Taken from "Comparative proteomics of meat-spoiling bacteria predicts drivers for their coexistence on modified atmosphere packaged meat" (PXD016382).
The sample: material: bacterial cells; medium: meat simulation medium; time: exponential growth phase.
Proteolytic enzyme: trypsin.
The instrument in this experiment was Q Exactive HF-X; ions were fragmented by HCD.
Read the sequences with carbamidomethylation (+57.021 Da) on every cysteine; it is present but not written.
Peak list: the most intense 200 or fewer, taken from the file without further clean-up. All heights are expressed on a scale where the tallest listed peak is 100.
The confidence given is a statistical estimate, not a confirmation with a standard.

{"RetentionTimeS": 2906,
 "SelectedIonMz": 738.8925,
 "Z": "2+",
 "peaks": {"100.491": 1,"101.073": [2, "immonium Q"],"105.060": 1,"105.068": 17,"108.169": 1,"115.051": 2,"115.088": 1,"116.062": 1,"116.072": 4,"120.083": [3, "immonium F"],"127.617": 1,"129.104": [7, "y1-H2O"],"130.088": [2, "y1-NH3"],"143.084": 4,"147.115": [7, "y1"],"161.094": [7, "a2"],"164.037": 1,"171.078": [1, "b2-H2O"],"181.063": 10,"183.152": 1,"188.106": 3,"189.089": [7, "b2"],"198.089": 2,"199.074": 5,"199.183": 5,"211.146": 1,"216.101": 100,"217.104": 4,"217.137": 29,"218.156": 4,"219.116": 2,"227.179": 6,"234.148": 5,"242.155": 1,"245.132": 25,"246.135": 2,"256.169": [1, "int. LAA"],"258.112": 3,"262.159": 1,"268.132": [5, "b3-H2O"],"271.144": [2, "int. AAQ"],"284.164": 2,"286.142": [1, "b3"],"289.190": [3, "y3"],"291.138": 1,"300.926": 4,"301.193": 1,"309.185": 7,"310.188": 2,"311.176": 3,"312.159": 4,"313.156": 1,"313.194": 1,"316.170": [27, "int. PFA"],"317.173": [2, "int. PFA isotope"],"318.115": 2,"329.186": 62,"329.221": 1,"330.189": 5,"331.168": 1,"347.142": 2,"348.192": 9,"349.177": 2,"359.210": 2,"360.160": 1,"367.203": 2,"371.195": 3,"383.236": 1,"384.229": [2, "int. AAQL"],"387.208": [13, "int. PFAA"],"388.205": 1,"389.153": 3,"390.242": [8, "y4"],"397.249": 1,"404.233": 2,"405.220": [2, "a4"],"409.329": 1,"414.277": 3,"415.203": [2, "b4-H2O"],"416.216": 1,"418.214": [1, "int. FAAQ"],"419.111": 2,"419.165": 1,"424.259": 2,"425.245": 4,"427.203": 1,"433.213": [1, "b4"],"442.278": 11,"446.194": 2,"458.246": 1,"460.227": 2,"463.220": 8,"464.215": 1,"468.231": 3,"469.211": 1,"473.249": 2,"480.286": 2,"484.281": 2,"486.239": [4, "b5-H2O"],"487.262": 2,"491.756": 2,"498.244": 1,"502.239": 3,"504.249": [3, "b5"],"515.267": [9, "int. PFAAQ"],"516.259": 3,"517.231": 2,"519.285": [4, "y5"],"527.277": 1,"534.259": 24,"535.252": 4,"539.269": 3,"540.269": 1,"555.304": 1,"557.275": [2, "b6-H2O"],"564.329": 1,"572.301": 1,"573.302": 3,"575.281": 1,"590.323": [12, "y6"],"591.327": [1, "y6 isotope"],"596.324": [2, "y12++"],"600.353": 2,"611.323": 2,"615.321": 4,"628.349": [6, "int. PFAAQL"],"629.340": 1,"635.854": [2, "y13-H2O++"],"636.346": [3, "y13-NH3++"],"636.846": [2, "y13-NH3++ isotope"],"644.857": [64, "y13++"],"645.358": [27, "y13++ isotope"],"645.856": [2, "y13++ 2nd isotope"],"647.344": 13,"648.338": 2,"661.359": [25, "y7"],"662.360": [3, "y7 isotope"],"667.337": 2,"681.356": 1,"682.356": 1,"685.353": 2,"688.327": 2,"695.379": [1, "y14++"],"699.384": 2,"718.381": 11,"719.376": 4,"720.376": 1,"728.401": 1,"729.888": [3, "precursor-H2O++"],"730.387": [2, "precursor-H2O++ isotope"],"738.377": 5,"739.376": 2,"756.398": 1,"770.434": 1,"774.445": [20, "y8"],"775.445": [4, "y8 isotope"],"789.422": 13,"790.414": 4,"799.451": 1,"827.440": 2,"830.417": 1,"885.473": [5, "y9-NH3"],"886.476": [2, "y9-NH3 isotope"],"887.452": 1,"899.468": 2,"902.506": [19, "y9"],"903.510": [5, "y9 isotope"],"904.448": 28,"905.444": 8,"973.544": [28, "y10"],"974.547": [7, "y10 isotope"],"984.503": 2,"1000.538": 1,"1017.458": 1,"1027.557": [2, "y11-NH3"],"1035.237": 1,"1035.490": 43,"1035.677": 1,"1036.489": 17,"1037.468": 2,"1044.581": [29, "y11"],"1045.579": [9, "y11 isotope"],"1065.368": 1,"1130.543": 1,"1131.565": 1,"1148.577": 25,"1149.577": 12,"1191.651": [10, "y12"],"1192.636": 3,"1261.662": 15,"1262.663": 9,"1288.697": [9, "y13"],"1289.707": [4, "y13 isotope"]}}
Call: STPFAAQLAAETAAK
Chance of being right: 0.90
Close rivals: none in contention
Modifications: none
Elemental formula: C65H105N17O22
Calculated mass: 1475.7620 Da
Error: +5.7 ppm
Share of listed intensity explained: 38%
Protein: Small ribosomal subunit protein uS11 (rpsK, A0AAW9K0P6)
Residues: 58-72
Order not shown by the fragments: none
Another precursor seems to contribute: SQLLMDAAIADNSK (2+), giving b2 = 216.10 | y2 = 234.15 | b3 = 329.19 | y3 = 348.19 | y4 = 463.22 | y5 = 534.26 | y6 = 647.34 | y7 = 718.38 | y8 = 789.42 | b8 = 830.42 | y9 = 904.45 | y10 = 1035.49 | y11 = 1148.58 | y12 = 1261.66